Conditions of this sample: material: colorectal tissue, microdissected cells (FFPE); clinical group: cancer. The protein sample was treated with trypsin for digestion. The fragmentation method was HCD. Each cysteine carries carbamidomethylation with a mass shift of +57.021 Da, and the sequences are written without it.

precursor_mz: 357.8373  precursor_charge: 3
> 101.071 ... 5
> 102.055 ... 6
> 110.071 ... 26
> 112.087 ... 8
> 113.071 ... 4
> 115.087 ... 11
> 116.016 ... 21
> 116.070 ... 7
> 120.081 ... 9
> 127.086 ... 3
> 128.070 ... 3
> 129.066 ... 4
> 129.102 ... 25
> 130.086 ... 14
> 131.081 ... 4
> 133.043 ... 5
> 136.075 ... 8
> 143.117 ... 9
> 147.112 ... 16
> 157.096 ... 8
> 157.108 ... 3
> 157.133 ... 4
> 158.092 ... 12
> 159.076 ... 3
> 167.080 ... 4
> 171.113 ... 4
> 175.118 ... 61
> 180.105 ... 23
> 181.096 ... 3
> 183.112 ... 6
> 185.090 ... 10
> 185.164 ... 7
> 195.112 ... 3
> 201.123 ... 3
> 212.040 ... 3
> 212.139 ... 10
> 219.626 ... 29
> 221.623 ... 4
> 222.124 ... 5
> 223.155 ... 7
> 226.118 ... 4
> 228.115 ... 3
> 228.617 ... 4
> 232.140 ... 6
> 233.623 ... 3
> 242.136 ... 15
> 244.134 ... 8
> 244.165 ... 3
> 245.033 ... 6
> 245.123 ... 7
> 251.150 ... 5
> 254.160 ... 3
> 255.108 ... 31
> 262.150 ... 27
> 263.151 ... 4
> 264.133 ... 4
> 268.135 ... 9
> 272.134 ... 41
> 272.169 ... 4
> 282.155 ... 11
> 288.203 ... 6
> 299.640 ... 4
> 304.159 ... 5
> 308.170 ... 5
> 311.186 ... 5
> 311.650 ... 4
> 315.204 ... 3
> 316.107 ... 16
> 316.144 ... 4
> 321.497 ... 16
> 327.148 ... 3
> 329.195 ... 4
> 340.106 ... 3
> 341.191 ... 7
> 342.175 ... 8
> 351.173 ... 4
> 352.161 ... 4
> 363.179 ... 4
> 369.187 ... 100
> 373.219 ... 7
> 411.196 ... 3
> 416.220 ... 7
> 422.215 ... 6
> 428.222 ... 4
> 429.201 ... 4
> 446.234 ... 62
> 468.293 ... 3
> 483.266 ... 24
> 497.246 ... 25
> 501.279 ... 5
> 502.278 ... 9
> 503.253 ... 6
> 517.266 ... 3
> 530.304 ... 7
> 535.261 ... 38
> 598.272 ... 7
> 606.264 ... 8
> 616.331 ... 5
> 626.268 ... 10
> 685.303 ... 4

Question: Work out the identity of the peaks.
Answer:
mz,ion
175.118,y1 +R
262.150,y2 +S
180.105,y3++ +P
446.234,y4 +S
606.264,y5 +C
352.161,y6++ +P
272.134,b2 +DR
369.187,b3 +P
233.623,b4++ +P
626.268,b5 +C
157.108,y1-H2O
158.092,y1-NH3
245.123,y2-NH3
342.175,y3-NH3
428.222,y4-H2O
685.303,y6-H2O
255.108,b2-NH3
351.173,b3-H2O
341.191,a3
598.272,a5
112.087,immonium R-NH3
133.043,immonium C(cam)

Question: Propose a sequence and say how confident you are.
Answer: DRPPCSPSR, 99%

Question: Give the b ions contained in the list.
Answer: b2, b3, b4 and b5.

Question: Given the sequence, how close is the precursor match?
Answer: Calculated m/z: 357.8382; error: -2.5 ppm.